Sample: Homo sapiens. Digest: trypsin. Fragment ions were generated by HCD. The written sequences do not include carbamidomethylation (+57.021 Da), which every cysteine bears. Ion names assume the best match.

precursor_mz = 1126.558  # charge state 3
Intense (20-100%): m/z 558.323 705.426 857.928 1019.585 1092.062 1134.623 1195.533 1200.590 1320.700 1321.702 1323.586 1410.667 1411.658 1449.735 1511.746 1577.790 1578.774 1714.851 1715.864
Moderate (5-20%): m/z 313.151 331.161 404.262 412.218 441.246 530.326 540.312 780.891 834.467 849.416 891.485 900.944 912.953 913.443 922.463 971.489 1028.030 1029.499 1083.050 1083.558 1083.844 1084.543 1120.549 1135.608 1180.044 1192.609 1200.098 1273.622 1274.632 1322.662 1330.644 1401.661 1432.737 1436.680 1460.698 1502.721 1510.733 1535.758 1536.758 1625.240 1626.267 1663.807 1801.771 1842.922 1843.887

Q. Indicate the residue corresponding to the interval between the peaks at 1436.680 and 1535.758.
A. The difference is 99.078, which corresponds to valine (V), residue mass 99.068.

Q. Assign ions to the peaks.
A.
| m/z | ion |
|---|---|
| 404.262 | y3 +TRK |
| 705.426 | y6 +STI |
| 834.467 | y7 +E |
| 1019.585 | y9 +GK |
| 1134.623 | y10 +D |
| 1320.700 | y11 +W |
| 1449.735 | y12 +E |
| 1577.790 | y13 +Q |
| 1714.851 | y14 +H |
| 857.928 | y14^2 |
| 1842.922 | y15 +Q |
| 971.489 | y16^2 +V |
| 1028.030 | y17^2 +L |
| 1092.062 | y19^2 +GA |
| 1200.098 | y21^2 +TD |
| 1273.622 | y22^2 +F |
| 1330.644 | y23^2 +N |
| 1410.667 | y24^2 +C |
| 1510.733 | y26^2 +TV |
| 558.323 | b5 |
| 1195.533 | b10 |
| 1323.586 | b12 +GA |
| 1436.680 | b13 +L |
| 1535.758 | b14 +V |
| 1663.807 | b15 +Q |
| 900.944 | b16^2 +H |
| 1029.499 | b18^2 +QE |
| 1180.044 | b20^2 +WD |
| 780.891 | y13-NH3^2 |
| 849.416 | y14-NH3^2 |
| 912.953 | y15-H2O^2 |
| 913.443 | y15-NH3^2 |
| 1083.050 | y19-H2O^2 |
| 1083.558 | y19-NH3^2 |
| 1401.661 | y24-H2O^2 |
| 441.246 | b4-H2O |
| 540.312 | b5-H2O |
| 530.326 | a5 |
| 1120.549 | prec-H2O^3 |
| 313.151 | internal-TQT-H2O |
| 331.161 | internal-TQT |
| 1200.590 | y21^2 isotope |
| 1321.702 | y11 isotope |
| 1536.758 | b14 isotope |
| 1715.864 | y14 isotope |

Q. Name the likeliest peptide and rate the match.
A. KTQTVCNFTDGALVQHQEWDGKESTITRK
Estimated confidence: 99%